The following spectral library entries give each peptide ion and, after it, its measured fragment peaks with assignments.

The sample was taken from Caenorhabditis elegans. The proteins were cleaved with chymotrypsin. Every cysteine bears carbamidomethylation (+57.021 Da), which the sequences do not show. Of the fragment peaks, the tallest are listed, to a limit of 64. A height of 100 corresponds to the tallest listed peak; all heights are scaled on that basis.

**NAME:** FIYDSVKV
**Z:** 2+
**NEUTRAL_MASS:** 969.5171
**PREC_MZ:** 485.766
#m/z (Th)	RA	Ion
110.071	3
120.081	83	immonium F
129.102	46
132.102	4
134.081	2
136.076	16	immonium Y
147.113	4
159.113	3	internal SV-CO
166.087	5
171.113	2
183.149	3
185.165	4
187.108	2	internal SV
188.071	4
196.145	3
198.088	2
199.181	6
201.124	3
203.066	2	internal DS
213.160	2
214.155	6
224.140	2
226.155	3
228.171	8	y(2)-H2O
229.119	2
233.165	100	a(2)
234.124	2
242.151	4
244.982	1
245.093	2
246.182	45	y(2)
249.160	4
251.103	3	internal YD-CO
251.150	2
260.161	2
261.160	10	b(2)
279.098	20	internal YD
284.124	5	internal DSV-H2O
300.120	1
302.135	3	internal DSV
315.205	2	internal SVK
342.203	4
345.250	6	y(3)
348.120	29	internal YDS-H2O
366.130	29	internal YDS
392.181	2	internal IYD
401.183	2
413.239	2
419.193	12
432.283	10	y(4)
437.204	6
442.158	2
447.188	14
461.205	2
465.199	4	internal YDSV
479.215	2	internal IYDS
529.302	2	y(5)-H2O
545.330	2
547.310	12	y(5)
593.293	3
611.304	4
692.364	4	y(6)-H2O
710.373	36	y(6)
823.459	4	y(7)
//
P(correct): 99%